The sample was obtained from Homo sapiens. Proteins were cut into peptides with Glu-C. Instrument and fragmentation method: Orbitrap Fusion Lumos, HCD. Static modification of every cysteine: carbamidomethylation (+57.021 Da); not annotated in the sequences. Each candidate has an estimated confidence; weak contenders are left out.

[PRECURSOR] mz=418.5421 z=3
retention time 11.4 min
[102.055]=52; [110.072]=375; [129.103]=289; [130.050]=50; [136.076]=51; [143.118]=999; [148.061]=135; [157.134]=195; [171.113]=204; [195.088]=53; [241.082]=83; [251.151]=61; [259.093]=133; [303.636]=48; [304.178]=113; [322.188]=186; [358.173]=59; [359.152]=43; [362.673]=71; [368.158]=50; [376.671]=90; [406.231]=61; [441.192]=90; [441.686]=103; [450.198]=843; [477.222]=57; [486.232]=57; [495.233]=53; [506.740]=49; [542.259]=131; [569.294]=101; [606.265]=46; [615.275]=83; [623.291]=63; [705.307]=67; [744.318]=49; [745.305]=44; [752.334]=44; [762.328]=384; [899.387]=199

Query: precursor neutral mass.
1252.604 Da [(m/z − 1.00728) × 3].

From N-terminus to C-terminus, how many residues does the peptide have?
Peptide length = 12 residues.

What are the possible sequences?
AVAIHGGKDQEE
P(correct): 99%

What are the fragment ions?
102.055 [E immonium], 110.072 [H immonium], 130.050 [y1-H2O], 143.118 [a2], 148.061 [y1], 171.113 [b2], 195.088 [int HG], 251.151 [int IH], 259.093 [y2-H2O], 322.188 [int AIH], 358.173 [int GGKD], 441.192 [y8-H2O^2], 441.686 [y8-NH3^2], 450.198 [y8^2], 506.740 [y9^2], 542.259 [y10^2], 705.307 [y6], 744.318 [y7-H2O], 745.305 [y7-NH3], 762.328 [y7], 899.387 [y8]

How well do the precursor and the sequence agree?
Calc. m/z 418.5422, error -0.2 ppm.

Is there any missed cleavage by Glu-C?
The number of missed sites is 1: after E11.